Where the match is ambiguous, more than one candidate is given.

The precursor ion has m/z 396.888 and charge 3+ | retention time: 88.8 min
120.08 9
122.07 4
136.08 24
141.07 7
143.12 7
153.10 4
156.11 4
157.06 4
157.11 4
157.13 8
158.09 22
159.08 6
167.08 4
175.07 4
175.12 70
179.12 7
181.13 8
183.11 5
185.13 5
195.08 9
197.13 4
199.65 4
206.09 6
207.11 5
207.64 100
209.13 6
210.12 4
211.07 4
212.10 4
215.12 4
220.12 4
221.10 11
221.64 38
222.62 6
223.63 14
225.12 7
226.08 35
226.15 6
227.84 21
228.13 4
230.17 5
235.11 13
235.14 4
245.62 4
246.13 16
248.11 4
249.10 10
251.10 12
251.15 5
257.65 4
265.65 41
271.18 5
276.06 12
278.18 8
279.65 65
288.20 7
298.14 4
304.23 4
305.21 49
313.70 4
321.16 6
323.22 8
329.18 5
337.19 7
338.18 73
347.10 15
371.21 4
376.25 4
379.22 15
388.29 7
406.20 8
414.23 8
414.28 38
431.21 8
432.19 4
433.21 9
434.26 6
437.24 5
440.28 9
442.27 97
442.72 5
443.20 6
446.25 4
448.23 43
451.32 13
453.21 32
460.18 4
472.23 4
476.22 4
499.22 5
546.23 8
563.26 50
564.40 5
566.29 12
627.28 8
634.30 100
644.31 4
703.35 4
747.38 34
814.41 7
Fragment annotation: 175.12: y1 +R, 288.20: y2 +I, 448.23: y3 +C(cam), 563.26: y4 +D, 634.30: y5 +A, 212.10: y5(3+), 747.38: y6 +L, 442.27: b1 +(tmtpro)-H, 221.64: b1(2+), 278.18: b2(2+) +L, 313.70: b3(2+) +A, 371.21: b4(2+) +D, 157.11: y1-18, 158.09: y1-17, 271.18: y2-17, 431.21: y3-17, 546.23: y4-17, 414.28: a1, 347.10: int(ADC(cam)), 460.18: int(LADC(cam)), 305.21: cleaved tag
Best candidate: (tmtpro)-HLADC(cam)IR, secure, 99%
Elemental formula: C44[13C]7H86N14[15N]2O14S
Theoretical neutral mass: 1187.6406 Da
Cleavages seen: 6 of 6
Protein: Ubiquitin carboxyl-terminal hydrolase 34 (USP34, Q70CQ2)
Residues: 1764-1770
Protein's organism: Homo sapiens
Neutral mass: 1187.642 Da
Order not shown by the fragments: none

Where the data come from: Sampled organism(s): Homo sapiens. Proteolysis: trypsin. The technique used to fragment the peptides was HCD.